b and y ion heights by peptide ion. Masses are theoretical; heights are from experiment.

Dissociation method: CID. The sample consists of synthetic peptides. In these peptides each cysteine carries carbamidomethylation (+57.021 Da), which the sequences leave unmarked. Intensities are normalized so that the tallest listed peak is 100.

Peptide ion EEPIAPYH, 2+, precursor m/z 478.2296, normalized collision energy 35
259.092 8 b2
319.140 1 y2
349.187 100 y6^2
416.193 55 y3
469.229 35 b4
487.230 28 y4
540.266 2 b5
600.314 2 y5
697.367 21 y6

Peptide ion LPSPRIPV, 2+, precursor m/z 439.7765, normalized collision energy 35
211.144 13 b2
215.139 8 y2
276.169 1 b5^2
291.192 2 y5^2
298.176 5 b3
328.223 2 y3
334.708 10 y6^2
381.237 2 b7^2
383.235 100 y7^2
395.229 1 b4
484.324 1 y4
551.330 2 b5
581.377 17 y5
664.414 6 b6
668.409 27 y6
765.462 6 y7

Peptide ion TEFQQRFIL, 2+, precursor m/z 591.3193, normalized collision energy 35
231.098 9 b2
245.186 11 y2
378.166 4 b3
392.254 2 y3
395.696 2 b6^2
469.230 25 b7^2
476.274 24 y7^2
506.225 4 b4
525.772 100 b8^2
548.355 10 y4
634.283 3 b5
676.414 10 y5
790.384 8 b6
804.473 10 y6
937.453 34 b7
951.541 22 y7
1050.537 4 b8

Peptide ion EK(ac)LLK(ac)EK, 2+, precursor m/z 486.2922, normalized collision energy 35
147.113 3 y1
276.155 26 y2
300.155 8 b2
413.239 4 b3
421.771 1 y6^2
446.261 100 y3
526.324 3 b4
559.345 64 y4
672.429 63 y5
696.429 2 b5
825.472 3 b6

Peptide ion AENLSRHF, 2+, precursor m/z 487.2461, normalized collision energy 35
166.086 6 y1
201.087 18 b2
303.145 11 y2
315.130 20 b3
330.185 5 y5^2
387.206 100 y6^2
404.707 69 b7^2
428.214 14 b4
451.728 20 y7^2
459.246 18 y3
515.246 2 b5
546.278 66 y4
659.362 17 y5
671.347 26 b6
773.405 37 y6
808.406 18 b7

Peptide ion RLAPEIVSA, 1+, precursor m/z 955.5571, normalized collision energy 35
270.192 3 b2
341.230 12 b3
438.282 6 b4
567.325 100 b5
615.335 13 y6
680.409 12 b6
686.372 5 y7
779.477 21 b7
799.456 2 y8
866.509 40 b8

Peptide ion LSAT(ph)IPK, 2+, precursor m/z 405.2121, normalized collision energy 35
147.113 11 y1
201.123 63 b2
244.166 40 y2
272.160 9 b3
305.154 6 y5^2
348.670 24 y6^2
357.250 18 y3
453.174 5 b4
538.264 13 y4
566.259 13 b5
609.301 100 y5
663.311 5 b6
696.333 82 y6